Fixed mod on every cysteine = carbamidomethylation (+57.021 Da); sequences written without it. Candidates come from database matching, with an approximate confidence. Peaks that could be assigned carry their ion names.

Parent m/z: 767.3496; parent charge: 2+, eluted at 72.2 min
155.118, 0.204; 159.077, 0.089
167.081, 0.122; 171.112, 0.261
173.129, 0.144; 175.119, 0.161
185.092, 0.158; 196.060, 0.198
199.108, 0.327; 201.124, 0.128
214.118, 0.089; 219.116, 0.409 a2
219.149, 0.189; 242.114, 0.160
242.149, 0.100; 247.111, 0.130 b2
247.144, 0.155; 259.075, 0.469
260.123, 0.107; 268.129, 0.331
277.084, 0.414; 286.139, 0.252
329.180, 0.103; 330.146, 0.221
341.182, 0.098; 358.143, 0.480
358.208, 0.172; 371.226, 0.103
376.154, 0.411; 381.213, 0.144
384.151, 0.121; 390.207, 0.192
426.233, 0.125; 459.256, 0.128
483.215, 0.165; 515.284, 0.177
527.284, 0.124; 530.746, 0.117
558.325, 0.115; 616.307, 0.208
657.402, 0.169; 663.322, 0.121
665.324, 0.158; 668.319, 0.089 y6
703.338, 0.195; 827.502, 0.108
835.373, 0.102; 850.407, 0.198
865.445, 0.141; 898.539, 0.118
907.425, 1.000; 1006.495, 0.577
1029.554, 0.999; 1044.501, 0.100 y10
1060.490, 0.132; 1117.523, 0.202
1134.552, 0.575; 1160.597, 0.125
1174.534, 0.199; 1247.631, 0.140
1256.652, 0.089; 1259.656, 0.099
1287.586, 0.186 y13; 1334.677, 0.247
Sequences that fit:
#1 M(ox)VDGAGTAFSTDAFK 60%
#2 other 40%
Observed mass: 1532.685 Da

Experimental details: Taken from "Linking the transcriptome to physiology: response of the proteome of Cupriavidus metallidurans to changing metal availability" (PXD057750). The biological source of the sample is Cupriavidus metallidurans CH34. enzyme=trypsin. Fragment spectra were generated by HCD and measured on Orbitrap Exploris 480.